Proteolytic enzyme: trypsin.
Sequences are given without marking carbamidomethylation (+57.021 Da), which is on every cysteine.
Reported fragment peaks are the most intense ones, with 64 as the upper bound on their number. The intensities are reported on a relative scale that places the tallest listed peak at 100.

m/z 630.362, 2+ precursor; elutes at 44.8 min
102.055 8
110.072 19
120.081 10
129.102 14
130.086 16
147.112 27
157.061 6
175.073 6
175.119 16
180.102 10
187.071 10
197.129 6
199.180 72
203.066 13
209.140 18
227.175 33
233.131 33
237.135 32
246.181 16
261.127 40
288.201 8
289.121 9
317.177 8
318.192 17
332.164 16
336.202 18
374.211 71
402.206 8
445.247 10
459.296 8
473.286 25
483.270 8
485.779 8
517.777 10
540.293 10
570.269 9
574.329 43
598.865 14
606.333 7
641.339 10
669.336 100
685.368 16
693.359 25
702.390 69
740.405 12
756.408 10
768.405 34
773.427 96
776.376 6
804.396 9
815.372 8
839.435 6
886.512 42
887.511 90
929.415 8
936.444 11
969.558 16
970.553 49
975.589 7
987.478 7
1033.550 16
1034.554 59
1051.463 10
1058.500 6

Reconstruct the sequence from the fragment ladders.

The precursor m/z of 630.362 at charge 2+ translates to a neutral mass of 1258.709 Da.

y series, C-terminal end first, starting from the mass of water plus a proton (19.018):
y1 175.119: +156.101 = R
y2 288.201: +113.082 = L/I
y4 473.286: +185.085 = a mass that would fit A + N, or G + Q
y5 574.329: +101.043 = T
y6 702.390: +128.061 = Q
y7 773.427: +71.037 = A
y8 886.512: +113.085 = L/I
y9 1033.550: +147.038 = M(+15.99)
The whole peptide (MH+) lies 226.17 above the last y ion, matching maybe L/I + L/I

b series (read from the N-terminus; start 1.007, a proton):
b2 227.175: +226.168 = maybe L/I + L/I
b3 374.211: +147.036 = M(+15.99)

From these steps alone: (226.168 Da)M[Oxidation]LAQT(185.085 Da)LR. Mass does not tell L from I, so L stands for either.

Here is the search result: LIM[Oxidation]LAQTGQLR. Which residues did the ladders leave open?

- LI: calculated 226.168, observed 226.168
- GQ: calculated 185.080, observed 185.085
Whole peptide: calculated 1258.707 Da, measured 1258.709.

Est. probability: 99%
Peak identities:
- y7, 773.427
- a2, 199.180
- b3, 374.211
- y6, 702.390
- y5, 574.329
- y8, 886.512
- b2, 227.175
- y4, 473.286
- y9, 1033.550
- internal M[Oxidation]LA, 332.164
- y6-NH3, 685.368
- y1, 175.119
- y7-NH3, 756.408
- internal IM[Oxidation]LA, 445.247
- y2, 288.201
Probably co-isolated: HVVFGEVADDQSM[Oxidation]NVVK/3 at m/z 630.64, with y1 147.112, b2 237.135, y2 246.181, b3 336.202, y4 459.296, b4 483.270, b5 540.293, b6 669.336, y6 693.359, b7 768.405, y8 936.444